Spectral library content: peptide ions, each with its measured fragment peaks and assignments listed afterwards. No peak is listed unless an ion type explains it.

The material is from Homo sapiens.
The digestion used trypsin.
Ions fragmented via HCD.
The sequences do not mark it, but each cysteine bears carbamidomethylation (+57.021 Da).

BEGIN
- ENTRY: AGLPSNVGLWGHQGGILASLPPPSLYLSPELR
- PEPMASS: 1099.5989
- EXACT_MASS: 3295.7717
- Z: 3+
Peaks
175.120 : 2.94 (y1)
185.092 : 4.50 (internal PS)
195.112 : 4.79 (internal PP)
242.150 : 2.99 (b3)
288.203 : 10.28 (y2)
299.134 : 6.77 (internal PSN)
398.202 : 7.39 (internal PSNV)
514.297 : 6.57 (y4)
568.307 : 5.45 (internal PSNVGL)
587.829 : 6.18 (y10^2)
601.330 : 7.90 (y5)
622.320 : 5.62 (b7-NH3)
636.352 : 49.71 (y11^2)
679.340 : 3.22 (b8-NH3)
684.879 : 86.04 (y12^2)
714.414 : 6.27 (y6)
716.355 : 4.40 (b15^2)
772.899 : 6.60 (b16^2)
773.402 : 8.59 (b16^2 M+1)
809.444 : 3.41 (b9)
829.441 : 4.71 (b17^2)
877.477 : 7.68 (y7)
899.471 : 7.21 (b19-H2O^2)
899.975 : 9.67 (b19-NH3^2)
990.550 : 3.08 (y8)
1077.584 : 3.33 (y9)
1174.645 : 19.18 (y10)
1271.701 : 19.90 (y11)
1351.727 : 3.06 (y12-NH3)
1368.751 : 100.00 (y12)
1568.866 : 3.77 (y14)
END
ID confidence: 99%